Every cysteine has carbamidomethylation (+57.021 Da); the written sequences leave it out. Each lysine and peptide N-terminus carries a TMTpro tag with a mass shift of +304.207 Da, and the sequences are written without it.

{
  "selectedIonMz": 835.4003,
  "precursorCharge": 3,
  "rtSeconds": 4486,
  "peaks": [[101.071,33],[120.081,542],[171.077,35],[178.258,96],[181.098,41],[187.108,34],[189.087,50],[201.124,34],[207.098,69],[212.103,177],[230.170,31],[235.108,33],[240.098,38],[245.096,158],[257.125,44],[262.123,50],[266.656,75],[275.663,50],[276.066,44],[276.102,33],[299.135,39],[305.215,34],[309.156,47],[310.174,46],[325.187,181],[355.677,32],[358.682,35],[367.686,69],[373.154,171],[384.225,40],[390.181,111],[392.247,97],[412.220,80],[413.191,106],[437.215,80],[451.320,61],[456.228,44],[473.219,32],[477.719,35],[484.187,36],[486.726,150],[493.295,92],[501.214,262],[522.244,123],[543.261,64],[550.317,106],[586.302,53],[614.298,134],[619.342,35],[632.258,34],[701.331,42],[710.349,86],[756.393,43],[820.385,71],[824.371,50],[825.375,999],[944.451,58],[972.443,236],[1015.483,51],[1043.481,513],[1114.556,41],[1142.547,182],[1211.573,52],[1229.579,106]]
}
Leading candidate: STGCDFAVSPNLMPM[Oxidation]QQIST (highly likely, 90%); STGCDFAVSPNLM[Oxidation]PMQQIST (less likely, 5%)
The site of the modification is ambiguous.
PTMs: oxidation on M15; Formula: C99[13C]7H171N25[15N]2O36S3; Theoretical neutral mass: 2503.1718 Da; Matched intensity: 75%; Bonds covered: 11 of 19; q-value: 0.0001; Protein: Succinyl-CoA:3-ketoacid coenzyme A transferase 1, mitochondrial (Oxct1, Q9D0K2); Position in protein: 501-520; Protein's organism: Mus musculus; Neutral mass: 2503.179 Da; Order not shown by the fragments: P10-M13, P14-I18, S19-T20
Labelled peaks for the first candidate: 825.375 (b5), 120.081 (Imm-F), 1043.481 (b7), 501.214 (internal-PM[Oxidation]QQ), 972.443 (b6), 1142.547 (b8), 325.187 (internal-PNL), 212.103 (internal-PN), 373.154 (internal-PM[Oxidation]Q), 245.096 (internal-PM[Oxidation]), 614.298 (internal-PM[Oxidation]QQI), 550.317 (b3), 1229.579 (b9), 392.247 (b1), 493.295 (b2), 710.349 (b4), 412.220 (internal-SPNL), 820.385 (y7), 207.098 (y2), 944.451 (a6), 1211.573 (b9-H2O), 1015.483 (a7), 189.087 (y2-H2O), 276.066 (internal-CD), 456.228 (internal-PNLM), 257.125 (internal-QQ), 756.393 (y7-CH4SO), 701.331 (internal-PM[Oxidation]QQIS), 1114.556 (a8), 299.135 (internal-SPN), 187.108 (internal-VS), 201.124 (internal-IS), 305.215 (tag ion), 276.102 (internal-M[Oxidation]Q), 101.071 (Imm-Q)

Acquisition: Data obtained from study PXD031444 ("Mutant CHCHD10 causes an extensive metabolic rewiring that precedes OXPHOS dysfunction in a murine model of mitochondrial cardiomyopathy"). Sample origin: Mus musculus. Sample details: material: heart. Digest: trypsin. How were the spectra acquired? On Orbitrap Fusion Lumos, using HCD.